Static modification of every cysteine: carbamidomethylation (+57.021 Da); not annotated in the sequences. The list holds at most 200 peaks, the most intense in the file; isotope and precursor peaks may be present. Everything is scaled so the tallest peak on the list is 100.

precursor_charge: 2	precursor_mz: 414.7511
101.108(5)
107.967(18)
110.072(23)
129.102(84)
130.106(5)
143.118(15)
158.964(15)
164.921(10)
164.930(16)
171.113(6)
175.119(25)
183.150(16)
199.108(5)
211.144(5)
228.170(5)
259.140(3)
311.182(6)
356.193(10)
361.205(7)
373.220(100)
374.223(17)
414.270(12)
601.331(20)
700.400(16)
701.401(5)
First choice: KVIDPTR (prob. 0.98)
PTMs: none
Calculated monoisotopic mass: 827.4865 Da
Matched intensity: 50%
Backbone bonds with an ion: 4 of 6
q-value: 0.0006
Neutral mass: 827.488 Da
Stretches of unproven order: I3-D4, P5-T6
Interpreted peaks: 373.220 = y3, 175.119 = y1, 601.331 = y5, 374.223 = y3+i, 700.400 = y6, 356.193 = y3-NH3, 171.113 = internal-PT-CO, 228.170 = b2, 211.144 = b2-NH3, 701.401 = y6+i, 101.108 = a1, 199.108 = internal-PT, 259.140 = y2-NH3

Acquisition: The sample comes from Rattus norvegicus. The sample: method: nanoLC-MS/MS, data-dependent acquisition, label-free. Protease for the digest: trypsin.